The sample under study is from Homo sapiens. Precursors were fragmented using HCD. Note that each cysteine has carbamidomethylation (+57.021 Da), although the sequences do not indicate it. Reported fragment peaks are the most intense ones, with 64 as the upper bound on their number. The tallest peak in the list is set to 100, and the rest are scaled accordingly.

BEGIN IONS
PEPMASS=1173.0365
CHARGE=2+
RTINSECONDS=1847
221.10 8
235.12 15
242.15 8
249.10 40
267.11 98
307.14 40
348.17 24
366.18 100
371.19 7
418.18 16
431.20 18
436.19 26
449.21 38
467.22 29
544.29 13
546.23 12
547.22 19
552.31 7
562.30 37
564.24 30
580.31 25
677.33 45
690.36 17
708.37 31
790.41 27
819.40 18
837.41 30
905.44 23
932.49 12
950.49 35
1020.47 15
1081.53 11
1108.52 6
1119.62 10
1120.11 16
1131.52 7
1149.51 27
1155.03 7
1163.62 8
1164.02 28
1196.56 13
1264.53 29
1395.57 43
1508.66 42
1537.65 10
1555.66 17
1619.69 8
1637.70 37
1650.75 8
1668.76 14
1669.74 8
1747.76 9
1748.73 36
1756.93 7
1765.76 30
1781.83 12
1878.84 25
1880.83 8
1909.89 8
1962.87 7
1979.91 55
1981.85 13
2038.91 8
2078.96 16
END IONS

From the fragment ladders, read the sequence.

The precursor's neutral mass is 2344.058 Da, given m/z 1173.0365 and charge 2+.

With water plus a proton (19.018) as the starting point, the y ladder from the C-terminus reads:
y2 307.14: +288.12 = maybe C(+57.02) + K; order not shown
y3 436.19: +129.05 = E
y4 564.24: +128.05 = Q
y5 677.33: +113.09 = L/I
y6 790.41: +113.08 = L/I
y7 905.44: +115.03 = D
y8 1020.47: +115.03 = D
y9 1149.51: +129.04 = E
y10 1264.53: +115.02 = D
y11 1395.57: +131.04 = M
y12 1508.66: +113.09 = L/I
y13 1637.70: +129.04 = E
y14 1765.76: +128.06 = Q
y15 1878.84: +113.08 = L/I
y16 1979.91: +101.07 = T
y17 2078.96: +99.05 = V
Gap from the last y ion to MH+: 266.11 = maybe E + H; order not shown

b series, N-terminal residue first, counted from a proton (1.007):
b2 267.11: +266.10 = maybe E + H; order not shown
b3 366.18: +99.07 = V
b4 467.22: +101.04 = T
b5 580.31: +113.09 = L/I
b6 708.37: +128.06 = Q
b7 837.41: +129.04 = E
b8 950.49: +113.08 = L/I
b9 1081.53: +131.04 = M
b10 1196.56: +115.03 = D
b? 1555.66: +359.10 = an unread stretch
b? 1781.83: +226.17 = perhaps L/I + L/I
b? 1909.89: +128.06 = Q
From the final b ion to the whole peptide (MH+ minus water): 417.17 = an unread stretch

So far the sequence reads <gap 266.10>VTLQELMDEDDLLQE<gap 288.12>, with masses in place of the unread parts. I and L are not distinguished.

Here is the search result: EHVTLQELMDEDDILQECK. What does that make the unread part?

- EH: calculated 266.102, observed 266.10
- C[+57.0215]K: calculated 288.126, observed 288.12
Peptide mass: 2344.056 Da (calculated).

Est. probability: 0.99
Fragment annotation: 307.14 y2 | 436.19 y3 | 564.24 y4 | 677.33 y5 | 790.41 y6 | 905.44 y7 | 1020.47 y8 | 1149.51 y9 | 1264.53 y10 | 1395.57 y11 | 1508.66 y12 | 1637.70 y13 | 1765.76 y14 | 1878.84 y15 | 1979.91 y16 | 2078.96 y17 | 1108.52 y18++ | 267.11 b2 | 366.18 b3 | 467.22 b4 | 580.31 b5 | 708.37 b6 | 837.41 b7 | 950.49 b8 | 1081.53 b9 | 1196.56 b10 | 1555.66 b13 | 1781.83 b15 | 1909.89 b16 | 2038.91 b17 | 418.18 y3-H2O | 546.23 y4-H2O | 547.22 y4-NH3 | 1619.69 y13-H2O | 1747.76 y14-H2O | 1748.73 y14-NH3 | 1962.87 y16-NH3 | 249.10 b2-H2O | 348.17 b3-H2O | 449.21 b4-H2O | 562.30 b5-H2O | 690.36 b6-H2O | 819.40 b7-H2O | 932.49 b8-H2O | 1537.65 b13-H2O | 552.31 a5 | 1164.02 precursor-H2O++ | 242.15 internal LQ | 371.19 internal LQE